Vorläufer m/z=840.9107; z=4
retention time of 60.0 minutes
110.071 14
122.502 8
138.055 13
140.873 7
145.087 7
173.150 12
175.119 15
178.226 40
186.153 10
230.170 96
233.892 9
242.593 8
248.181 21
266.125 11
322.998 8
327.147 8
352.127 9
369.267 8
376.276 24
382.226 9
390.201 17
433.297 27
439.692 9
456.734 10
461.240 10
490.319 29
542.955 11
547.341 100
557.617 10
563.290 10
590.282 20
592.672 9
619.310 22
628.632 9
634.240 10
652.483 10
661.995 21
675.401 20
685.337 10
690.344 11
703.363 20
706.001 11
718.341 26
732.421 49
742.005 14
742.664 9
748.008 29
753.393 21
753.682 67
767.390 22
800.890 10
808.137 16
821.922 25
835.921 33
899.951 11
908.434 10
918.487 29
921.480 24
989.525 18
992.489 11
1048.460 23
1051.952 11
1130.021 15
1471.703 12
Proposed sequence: (tmt)-C(cam)AEQGASDK(tmt)QHQGQC(cam)DLAGEGQGGGK(tmt)
Match probability: 99%
Mods: a TMT 6/10/11-plex tag on the N-terminus, carbamidomethylation on C1, a TMT 6/10/11-plex tag on K9, carbamidomethylation on C15 and a TMT 6/10/11-plex tag on K26
Calculated monoisotopic mass: 3359.6191 Da
Error: -1.6 ppm
Matched intensity: 62%
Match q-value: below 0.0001
From protein: Elongation factor-like GTPase 1 (Efl1, Q8C0D5)
Location: 902-927
Organism: Mus musculus
Stretches of unproven order: G5-D8, C15-D16, G19-E20
Interpreted peaks:
547.341: y4
230.170: tag ion
753.682: b16+++
732.421: y6
835.921: b11++
490.319: y3
918.487: y8
433.297: y2
718.341: b4
376.276: y1
1048.460: b8
767.390: b10++
619.310: b13+++
661.995: b14+++
675.401: y5
703.363: b9++
590.282: b3
989.525: y9
390.201: b1
1130.021: b16++
110.071: H immonium
690.344: a4
266.125: int. QH
992.489: b14++
899.951: b12++
461.240: b2
557.617: b11+++

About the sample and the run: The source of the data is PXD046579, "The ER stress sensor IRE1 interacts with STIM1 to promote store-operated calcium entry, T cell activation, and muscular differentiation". The sample was obtained from Mus musculus. The sample: strain: mouse embryonic fibroblasts; material: cells; medium: 25 mM glucose medium; extract: Fe-NTA phosphopeptide enrichment; mixed genotypes: IRE1 knockout and IRE1 knockout with IRE1-HA re-expression. The enzyme used for digestion was trypsin. MS/MS on Orbitrap Fusion Lumos, fragmentation by HCD.